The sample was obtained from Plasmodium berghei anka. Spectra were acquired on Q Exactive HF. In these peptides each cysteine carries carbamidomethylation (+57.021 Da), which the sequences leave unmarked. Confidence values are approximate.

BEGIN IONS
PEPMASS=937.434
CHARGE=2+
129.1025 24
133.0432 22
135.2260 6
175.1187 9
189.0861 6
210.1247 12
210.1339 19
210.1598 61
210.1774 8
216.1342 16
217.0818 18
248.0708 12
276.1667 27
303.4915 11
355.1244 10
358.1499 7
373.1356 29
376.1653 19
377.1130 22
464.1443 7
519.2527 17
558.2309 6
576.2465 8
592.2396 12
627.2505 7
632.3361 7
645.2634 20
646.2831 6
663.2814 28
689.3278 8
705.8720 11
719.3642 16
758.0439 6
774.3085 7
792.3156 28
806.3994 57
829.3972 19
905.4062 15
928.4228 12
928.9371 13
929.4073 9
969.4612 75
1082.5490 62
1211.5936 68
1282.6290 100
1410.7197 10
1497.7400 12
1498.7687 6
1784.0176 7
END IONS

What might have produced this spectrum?
SECSKAELYSSINETR (0.99)

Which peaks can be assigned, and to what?
y1 = 175.1187; y2 = 276.1667; y4 = 519.2527; y5 = 632.3361; y6 = 719.3642; y7 = 806.3994; y8 = 969.4612; y9 = 1082.5490; y10 = 1211.5936; y11 = 1282.6290; y12 = 1410.7197; y14(2+) = 829.3972; b2 = 217.0818; b3 = 377.1130; b4 = 464.1443; b5 = 592.2396; b6 = 663.2814; b7 = 792.3156; b8 = 905.4062; b6-H2O = 645.2634; b7-H2O = 774.3085; a2 = 189.0861; precursor-H2O(2+) = 928.4228; internal-SK = 216.1342; internal-CS = 248.0708; internal-CSK-H2O = 358.1499; internal-CSK = 376.1653; imm C(cam) = 133.0432; precursor-H2O(2+) isotope = 928.9371

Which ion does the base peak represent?
The peak at m/z 1282.6290 comes from y11, that is, the last 11 residues (AELYSSINETR), charge 1+.

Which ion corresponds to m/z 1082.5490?
The annotation at m/z 1082.5490 is y9, which stands for the last 9 residues (LYSSINETR), charge 1+.

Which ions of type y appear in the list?
y1, y2, y4, y5, y6, y7, y8, y9, y10, y11, y12 and y14.